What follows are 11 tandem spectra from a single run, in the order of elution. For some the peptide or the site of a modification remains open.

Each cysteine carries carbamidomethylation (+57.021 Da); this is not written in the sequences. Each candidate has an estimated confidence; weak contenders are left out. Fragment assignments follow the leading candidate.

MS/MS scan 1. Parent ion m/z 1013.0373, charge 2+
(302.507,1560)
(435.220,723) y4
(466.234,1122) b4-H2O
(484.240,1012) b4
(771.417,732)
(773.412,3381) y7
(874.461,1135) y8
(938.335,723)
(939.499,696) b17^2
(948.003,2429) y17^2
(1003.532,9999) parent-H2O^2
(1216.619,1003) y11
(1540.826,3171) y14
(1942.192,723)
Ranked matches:
1) EPKEPVKENVTPLQSSNK with an M+1 precursor (probable)
Calculated monoisotopic mass: 2023.0586 Da; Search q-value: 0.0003; Measured neutral mass: 2024.060 Da (M+1 peak)

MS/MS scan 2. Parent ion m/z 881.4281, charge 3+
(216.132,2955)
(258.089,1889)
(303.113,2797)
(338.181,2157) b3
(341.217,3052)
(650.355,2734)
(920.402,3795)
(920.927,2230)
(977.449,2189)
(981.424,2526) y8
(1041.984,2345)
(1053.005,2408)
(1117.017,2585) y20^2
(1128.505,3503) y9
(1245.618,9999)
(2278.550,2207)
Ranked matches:
1) ISHAENSAVLSPAVHFYEQPDSSR with an M+1 precursor (uncertain)
Measured neutral mass: 2641.262 Da (M+1 peak)

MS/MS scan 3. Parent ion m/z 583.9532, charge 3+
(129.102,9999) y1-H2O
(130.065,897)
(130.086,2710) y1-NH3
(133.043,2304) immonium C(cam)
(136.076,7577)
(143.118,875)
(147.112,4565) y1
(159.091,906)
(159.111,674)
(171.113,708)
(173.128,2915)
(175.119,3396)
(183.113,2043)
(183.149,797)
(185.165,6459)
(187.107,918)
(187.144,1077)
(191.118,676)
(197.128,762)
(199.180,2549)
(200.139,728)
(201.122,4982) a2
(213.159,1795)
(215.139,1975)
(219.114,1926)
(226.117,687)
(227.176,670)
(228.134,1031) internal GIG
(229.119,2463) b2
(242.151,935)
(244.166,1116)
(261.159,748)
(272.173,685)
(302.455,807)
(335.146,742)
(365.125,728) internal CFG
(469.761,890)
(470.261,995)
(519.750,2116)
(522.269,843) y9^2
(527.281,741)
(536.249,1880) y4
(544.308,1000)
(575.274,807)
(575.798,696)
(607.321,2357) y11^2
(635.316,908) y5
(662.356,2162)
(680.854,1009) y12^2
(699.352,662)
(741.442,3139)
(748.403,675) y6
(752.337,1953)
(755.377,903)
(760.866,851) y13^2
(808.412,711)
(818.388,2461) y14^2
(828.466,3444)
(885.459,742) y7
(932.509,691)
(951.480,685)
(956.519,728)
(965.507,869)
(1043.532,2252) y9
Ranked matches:
1) IDCFGIGTHLVTCQK with an M+1 precursor (secure)
Calculated monoisotopic mass: 1747.8386 Da; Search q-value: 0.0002; Measured neutral mass: 1748.838 Da (M+1 peak)

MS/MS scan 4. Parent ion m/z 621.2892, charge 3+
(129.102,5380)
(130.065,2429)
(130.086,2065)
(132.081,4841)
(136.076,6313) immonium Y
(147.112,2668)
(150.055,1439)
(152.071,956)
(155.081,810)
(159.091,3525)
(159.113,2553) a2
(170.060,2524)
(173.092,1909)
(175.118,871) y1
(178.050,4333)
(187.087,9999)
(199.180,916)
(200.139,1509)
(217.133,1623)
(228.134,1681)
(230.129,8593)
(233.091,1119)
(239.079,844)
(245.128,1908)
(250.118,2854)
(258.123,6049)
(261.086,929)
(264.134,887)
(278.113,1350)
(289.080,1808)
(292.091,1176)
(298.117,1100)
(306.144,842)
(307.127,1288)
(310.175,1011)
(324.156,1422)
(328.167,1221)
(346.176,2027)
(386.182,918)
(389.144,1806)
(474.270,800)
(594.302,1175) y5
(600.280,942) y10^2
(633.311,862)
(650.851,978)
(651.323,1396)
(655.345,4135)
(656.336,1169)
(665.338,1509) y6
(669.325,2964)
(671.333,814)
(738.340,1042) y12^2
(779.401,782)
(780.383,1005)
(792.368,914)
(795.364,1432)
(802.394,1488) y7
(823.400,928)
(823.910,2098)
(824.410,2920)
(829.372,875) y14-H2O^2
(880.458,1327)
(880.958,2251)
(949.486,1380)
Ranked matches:
1) SVQ(+0.98)AFESFYHAQFSGR (uncertain)
2) SVQAFESFYHAQFSGR with an M+1 precursor (outside chance)
A deamidated peptide is hard to tell from a heavier isotope of the unmodified one.
Measured neutral mass: 1860.846 Da

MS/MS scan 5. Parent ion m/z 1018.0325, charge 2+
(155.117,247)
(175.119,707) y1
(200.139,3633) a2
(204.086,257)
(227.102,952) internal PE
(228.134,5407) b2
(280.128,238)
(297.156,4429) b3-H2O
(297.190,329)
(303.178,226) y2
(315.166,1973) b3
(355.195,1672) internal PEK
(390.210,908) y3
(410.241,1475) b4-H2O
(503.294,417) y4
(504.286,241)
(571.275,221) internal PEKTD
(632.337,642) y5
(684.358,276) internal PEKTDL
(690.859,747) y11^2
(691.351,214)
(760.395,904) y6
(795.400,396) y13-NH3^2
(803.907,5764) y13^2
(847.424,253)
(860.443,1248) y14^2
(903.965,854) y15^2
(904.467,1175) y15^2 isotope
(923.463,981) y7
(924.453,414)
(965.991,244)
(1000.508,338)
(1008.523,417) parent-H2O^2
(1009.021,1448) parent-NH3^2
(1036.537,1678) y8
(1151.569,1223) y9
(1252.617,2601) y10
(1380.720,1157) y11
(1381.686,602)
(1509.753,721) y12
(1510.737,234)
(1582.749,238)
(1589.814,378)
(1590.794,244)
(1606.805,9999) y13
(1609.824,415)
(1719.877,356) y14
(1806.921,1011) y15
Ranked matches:
1) NISLPEKTDLYQELSQR with an M+1 precursor (secure)
Calculated monoisotopic mass: 2033.0429 Da; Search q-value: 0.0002; Measured neutral mass: 2034.050 Da (M+1 peak)

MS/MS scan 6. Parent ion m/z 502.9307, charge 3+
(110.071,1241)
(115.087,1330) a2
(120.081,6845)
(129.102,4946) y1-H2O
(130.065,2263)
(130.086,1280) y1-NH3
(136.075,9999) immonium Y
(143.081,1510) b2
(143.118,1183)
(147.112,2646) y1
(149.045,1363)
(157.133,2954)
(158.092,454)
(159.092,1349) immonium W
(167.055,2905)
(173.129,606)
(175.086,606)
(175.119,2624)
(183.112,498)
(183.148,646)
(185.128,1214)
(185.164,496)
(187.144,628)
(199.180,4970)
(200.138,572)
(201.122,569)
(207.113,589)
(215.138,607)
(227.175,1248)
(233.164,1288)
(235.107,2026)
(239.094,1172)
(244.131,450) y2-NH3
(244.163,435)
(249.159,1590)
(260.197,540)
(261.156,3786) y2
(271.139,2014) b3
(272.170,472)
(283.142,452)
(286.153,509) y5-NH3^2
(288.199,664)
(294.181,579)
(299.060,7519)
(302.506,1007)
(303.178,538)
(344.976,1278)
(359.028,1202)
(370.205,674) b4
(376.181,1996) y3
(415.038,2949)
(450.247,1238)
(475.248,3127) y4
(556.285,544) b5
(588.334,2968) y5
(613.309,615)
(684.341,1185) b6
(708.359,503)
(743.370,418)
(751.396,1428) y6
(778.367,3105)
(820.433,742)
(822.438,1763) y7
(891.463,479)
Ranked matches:
1) AAQVWQAYIVDNK with an M+1 precursor (secure)
Calculated monoisotopic mass: 1504.7674 Da; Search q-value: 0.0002; Measured neutral mass: 1505.770 Da (M+1 peak)

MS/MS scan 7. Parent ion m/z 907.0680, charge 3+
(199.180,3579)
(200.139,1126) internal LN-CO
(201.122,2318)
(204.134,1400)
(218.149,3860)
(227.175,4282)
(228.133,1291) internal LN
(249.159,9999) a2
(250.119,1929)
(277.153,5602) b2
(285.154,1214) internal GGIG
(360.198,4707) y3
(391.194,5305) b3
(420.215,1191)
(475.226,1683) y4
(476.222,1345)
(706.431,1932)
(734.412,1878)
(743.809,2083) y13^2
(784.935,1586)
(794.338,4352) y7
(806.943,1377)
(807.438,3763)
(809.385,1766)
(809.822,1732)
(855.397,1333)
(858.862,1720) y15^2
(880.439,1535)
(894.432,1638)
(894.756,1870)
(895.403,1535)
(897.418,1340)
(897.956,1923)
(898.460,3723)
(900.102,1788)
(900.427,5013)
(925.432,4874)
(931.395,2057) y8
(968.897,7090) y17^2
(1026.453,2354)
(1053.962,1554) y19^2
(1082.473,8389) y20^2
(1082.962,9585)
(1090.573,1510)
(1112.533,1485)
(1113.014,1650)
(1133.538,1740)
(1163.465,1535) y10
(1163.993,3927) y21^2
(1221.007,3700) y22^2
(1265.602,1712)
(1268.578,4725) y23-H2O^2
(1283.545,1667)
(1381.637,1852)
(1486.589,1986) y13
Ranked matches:
1) YLNYGGIGYVMGHEMTHGFDDQGR with an M+2 precursor (probable)
Calculated monoisotopic mass: 2716.1799 Da; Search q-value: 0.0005; Measured neutral mass: 2718.182 Da (M+2 peak)

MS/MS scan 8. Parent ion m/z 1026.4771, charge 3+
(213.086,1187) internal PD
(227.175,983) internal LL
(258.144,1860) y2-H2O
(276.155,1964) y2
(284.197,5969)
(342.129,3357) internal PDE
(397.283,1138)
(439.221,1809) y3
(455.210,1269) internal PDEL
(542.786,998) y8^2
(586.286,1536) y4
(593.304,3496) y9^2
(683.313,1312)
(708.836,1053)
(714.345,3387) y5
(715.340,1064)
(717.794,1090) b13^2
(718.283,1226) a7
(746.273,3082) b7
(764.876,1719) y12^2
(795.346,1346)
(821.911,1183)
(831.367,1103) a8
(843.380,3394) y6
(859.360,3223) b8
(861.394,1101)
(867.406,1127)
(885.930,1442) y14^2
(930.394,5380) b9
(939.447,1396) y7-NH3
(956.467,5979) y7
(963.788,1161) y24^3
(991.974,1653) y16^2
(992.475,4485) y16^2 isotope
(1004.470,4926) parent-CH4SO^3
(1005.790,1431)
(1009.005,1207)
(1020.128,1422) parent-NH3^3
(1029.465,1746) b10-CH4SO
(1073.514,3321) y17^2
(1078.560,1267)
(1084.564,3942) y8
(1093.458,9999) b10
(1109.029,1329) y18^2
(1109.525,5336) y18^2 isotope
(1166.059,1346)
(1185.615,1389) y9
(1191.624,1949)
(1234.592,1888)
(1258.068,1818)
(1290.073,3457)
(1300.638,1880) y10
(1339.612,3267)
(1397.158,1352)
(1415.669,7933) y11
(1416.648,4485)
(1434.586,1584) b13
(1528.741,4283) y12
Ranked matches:
1) ADSM(+15.99)STHIAYPDELLDDTKLEQFYEK with an M+2 precursor (secure)
Calculated monoisotopic mass: 3074.4067 Da; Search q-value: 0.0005; Measured neutral mass: 3076.409 Da (M+2 peak)

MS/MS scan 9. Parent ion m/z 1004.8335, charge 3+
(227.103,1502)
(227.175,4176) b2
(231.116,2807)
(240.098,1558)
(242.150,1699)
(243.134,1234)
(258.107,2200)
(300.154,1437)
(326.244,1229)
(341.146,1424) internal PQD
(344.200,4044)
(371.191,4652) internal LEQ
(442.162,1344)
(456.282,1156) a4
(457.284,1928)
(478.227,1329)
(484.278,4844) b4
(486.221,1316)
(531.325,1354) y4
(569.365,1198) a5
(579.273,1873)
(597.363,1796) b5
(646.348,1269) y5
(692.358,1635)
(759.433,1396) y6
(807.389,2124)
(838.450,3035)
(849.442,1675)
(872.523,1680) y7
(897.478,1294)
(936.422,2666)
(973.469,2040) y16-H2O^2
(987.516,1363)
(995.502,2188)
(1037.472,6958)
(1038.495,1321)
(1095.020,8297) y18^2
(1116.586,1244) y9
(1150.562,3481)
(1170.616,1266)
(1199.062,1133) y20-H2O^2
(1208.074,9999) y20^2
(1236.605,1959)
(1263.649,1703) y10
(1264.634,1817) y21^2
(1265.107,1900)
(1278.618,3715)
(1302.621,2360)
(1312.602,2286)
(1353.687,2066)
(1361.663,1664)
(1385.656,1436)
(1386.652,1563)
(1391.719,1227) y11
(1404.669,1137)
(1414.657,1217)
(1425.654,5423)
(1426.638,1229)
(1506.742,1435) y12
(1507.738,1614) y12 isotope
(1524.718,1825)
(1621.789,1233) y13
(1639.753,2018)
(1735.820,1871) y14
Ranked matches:
1) ILEQLPEPQDINDDQFEDILDDLKR with an M+1 precursor (secure)
Calculated monoisotopic mass: 3010.4771 Da; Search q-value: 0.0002; Measured neutral mass: 3011.479 Da (M+1 peak)

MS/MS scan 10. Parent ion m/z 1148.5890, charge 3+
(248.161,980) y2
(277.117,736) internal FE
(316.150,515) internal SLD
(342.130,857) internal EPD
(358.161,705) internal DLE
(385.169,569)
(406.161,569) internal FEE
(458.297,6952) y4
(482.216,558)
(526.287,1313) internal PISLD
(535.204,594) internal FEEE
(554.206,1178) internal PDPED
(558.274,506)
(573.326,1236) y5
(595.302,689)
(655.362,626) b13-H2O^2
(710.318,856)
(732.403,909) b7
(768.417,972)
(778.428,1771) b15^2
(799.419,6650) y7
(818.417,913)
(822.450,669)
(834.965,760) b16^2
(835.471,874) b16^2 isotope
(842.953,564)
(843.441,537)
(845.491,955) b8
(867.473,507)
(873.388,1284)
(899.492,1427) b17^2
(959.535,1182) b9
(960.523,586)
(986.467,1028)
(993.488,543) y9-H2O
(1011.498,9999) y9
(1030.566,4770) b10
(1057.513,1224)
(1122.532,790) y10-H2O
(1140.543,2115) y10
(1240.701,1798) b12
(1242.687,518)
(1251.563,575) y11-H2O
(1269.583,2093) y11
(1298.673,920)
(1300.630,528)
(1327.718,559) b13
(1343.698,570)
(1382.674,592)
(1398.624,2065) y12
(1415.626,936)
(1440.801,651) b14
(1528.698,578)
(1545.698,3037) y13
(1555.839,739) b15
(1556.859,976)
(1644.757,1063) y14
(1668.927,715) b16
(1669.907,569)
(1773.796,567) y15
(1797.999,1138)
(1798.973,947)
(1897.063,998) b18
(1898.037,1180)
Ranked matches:
1) IVGPEHVLNAPISLDLEVFEEEPDPEDPLTK with an M+2 precursor (secure)
Calculated monoisotopic mass: 3440.7239 Da; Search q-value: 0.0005; Measured neutral mass: 3442.745 Da (M+2 peak)

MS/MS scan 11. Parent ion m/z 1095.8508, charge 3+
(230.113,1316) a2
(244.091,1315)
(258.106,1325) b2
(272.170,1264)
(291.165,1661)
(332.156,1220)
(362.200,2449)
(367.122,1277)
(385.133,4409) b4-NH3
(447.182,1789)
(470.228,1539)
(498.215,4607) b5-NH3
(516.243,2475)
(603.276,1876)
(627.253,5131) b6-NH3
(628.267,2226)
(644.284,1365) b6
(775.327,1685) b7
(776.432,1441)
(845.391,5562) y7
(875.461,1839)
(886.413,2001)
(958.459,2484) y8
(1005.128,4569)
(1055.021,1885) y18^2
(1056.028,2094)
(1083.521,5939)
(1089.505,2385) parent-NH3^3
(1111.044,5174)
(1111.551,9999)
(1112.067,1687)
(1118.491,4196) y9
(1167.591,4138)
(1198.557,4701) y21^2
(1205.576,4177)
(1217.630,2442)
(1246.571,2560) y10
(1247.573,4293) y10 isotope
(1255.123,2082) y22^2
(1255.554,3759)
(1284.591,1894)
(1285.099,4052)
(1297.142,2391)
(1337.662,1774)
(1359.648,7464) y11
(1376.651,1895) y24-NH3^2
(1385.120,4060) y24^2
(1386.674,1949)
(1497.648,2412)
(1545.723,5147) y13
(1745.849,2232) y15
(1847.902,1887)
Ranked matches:
1) QESGLEMIASEN(+0.98)FTSLSVLQCLSSCLHNK with an M+2 precursor (probable)
Calculated monoisotopic mass: 3282.5207 Da; Measured neutral mass: 3284.531 Da (M+2 peak)

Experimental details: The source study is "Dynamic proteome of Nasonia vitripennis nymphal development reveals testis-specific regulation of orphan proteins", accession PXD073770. The sample was sourced from Nasonia vitripennis. The protease here was trypsin. Instrument = Q Exactive HF.